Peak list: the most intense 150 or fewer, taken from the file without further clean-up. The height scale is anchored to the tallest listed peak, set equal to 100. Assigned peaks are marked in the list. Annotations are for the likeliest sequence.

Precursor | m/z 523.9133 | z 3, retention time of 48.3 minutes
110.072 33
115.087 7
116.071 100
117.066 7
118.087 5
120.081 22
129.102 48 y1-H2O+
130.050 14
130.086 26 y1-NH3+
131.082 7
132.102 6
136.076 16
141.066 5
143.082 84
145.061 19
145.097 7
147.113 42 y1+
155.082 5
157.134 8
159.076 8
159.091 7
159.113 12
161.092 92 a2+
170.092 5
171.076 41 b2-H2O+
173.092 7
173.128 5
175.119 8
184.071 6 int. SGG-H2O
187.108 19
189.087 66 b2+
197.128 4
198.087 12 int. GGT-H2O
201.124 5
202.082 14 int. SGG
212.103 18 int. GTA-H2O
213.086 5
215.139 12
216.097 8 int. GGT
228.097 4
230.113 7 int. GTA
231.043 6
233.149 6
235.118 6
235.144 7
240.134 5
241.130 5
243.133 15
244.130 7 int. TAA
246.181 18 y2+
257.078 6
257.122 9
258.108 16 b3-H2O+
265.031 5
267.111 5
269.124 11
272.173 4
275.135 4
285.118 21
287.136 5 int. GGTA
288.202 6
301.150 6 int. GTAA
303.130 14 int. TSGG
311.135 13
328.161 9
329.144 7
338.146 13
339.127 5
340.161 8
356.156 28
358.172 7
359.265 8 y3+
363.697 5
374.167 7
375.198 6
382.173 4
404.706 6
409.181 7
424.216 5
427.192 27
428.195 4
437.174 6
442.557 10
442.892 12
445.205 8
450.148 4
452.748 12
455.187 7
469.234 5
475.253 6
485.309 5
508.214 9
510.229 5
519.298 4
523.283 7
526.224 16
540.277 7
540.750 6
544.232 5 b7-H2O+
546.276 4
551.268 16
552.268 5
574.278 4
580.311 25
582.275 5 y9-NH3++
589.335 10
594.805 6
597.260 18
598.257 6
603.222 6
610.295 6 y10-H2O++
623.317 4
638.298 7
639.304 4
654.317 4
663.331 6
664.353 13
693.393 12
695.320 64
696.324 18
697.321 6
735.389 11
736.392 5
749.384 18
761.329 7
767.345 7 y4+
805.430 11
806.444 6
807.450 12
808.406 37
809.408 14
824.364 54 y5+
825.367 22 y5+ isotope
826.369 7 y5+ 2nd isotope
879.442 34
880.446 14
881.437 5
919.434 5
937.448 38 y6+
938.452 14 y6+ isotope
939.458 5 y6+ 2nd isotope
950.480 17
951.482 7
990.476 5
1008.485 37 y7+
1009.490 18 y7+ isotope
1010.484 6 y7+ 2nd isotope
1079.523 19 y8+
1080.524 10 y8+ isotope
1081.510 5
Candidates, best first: {"STSGGTAALGC[Glutathione]LVK": "90%"}
Chemical formula: C62H108N18O25S2 | Monoisotopic mass: 1568.7174 Da | Error: +0.4 ppm | Intensity explained: 35% | Bonds covered: 9 of 13 | Neutral mass: 1568.718 Da

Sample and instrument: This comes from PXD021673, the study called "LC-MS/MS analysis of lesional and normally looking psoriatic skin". The sample under study is from Homo sapiens. The sample: material: healthy skin; clinical group: healthy volunteer. The digesting enzyme was trypsin. The fragmentation method was HCD, and the measurements were made on Q Exactive.